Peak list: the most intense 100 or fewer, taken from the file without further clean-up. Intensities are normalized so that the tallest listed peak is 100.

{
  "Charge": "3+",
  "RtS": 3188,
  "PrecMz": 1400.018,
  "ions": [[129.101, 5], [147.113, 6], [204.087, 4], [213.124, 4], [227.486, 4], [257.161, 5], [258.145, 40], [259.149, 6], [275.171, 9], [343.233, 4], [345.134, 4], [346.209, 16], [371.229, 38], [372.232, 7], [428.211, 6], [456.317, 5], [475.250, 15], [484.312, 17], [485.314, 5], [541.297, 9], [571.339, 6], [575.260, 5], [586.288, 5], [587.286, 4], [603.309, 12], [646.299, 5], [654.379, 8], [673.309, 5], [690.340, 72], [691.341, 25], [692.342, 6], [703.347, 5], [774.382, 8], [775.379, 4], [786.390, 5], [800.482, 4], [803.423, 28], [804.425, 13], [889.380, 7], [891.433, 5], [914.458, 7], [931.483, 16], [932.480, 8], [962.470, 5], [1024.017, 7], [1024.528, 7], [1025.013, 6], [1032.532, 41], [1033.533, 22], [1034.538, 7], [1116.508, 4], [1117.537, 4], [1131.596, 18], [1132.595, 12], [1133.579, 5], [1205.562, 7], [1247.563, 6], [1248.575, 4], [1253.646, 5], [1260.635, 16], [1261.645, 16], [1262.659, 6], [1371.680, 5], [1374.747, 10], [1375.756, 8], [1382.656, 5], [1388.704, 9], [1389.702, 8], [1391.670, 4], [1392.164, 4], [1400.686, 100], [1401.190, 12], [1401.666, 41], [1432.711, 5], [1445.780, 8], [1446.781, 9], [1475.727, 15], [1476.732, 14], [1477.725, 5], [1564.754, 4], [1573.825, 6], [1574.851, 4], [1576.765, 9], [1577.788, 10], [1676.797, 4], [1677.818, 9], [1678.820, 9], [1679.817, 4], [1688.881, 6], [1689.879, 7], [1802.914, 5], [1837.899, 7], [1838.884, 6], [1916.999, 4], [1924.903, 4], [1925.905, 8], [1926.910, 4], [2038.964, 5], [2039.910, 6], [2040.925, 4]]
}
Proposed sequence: SAVLISTKPGC[+57.0215]FIAGADLNMLNSC[+57.0215]TTSQEVTQISQEAQK
Estimated probability: 99%
Modified residues: carbamidomethylation on C11 and carbamidomethylation on C24
Chemical formula: C176H293N49O63S3
Theoretical neutral mass: 4197.0392 Da
Share of listed intensity explained: 68%
Bonds covered: 28 of 38
Ions assigned:
- y6, 690.340
- y9, 1032.532
- b3, 258.145
- b4, 371.229
- y7, 803.423
- y6 iso1, 691.341
- y9 iso1, 1033.533
- y10, 1131.596
- b5, 484.312
- y3, 346.209
- b12, 1261.645
- y8, 931.483
- y11, 1260.635
- y4, 475.250
- y13, 1475.727
- y13 iso1, 1476.732
- y7 iso1, 804.425
- y10 iso1, 1132.595
- y5, 603.309
- b13, 1374.747
- y14, 1576.765
- y15, 1677.818
- y15 iso1, 1678.820
- y2, 275.171
- y12, 1388.704
- b14 iso1, 1446.781
- b14, 1445.780
- y17 iso1, 1925.905
- b7-H2O, 654.379
- b13 iso1, 1375.756
- y8 iso1, 932.480
- y12 iso1, 1389.702
- b17 iso1, 1689.879
- y8-NH3, 914.458
- y9 iso2, 1034.538
- b4 iso1, 372.232
- b20(2+), 1024.017
- y6 iso2, 692.342
- b17, 1688.881
- y1, 147.113
- b16, 1573.825
- b3 iso1, 259.149
- b6, 571.339
- y5-NH3, 586.288
- b5 iso1, 485.314
- y18, 2038.964
- y13 iso2, 1477.725
- y1-H2O, 129.101
- internal-PGC[+57.0215]FIA, 646.299
- a5, 456.317
- y7-NH3, 786.390
- internal-PGC[+57.0215]FI, 575.260
- y12-NH3, 1371.680
- y6-NH3, 673.309
- y2-H2O, 257.161
- y17, 1924.903
- y17 iso2, 1926.910
- y15 iso2, 1679.817
- b8, 800.482
- a4, 343.233
- y5-NH3 iso1, 587.286

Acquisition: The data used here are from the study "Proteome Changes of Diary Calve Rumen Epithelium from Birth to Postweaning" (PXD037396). Sample organism: Bos taurus. Experimental condition: strain: Holstein; material: rumen epithelium. Protein digestion was performed with trypsin. Instrument: Q Exactive HF, HCD.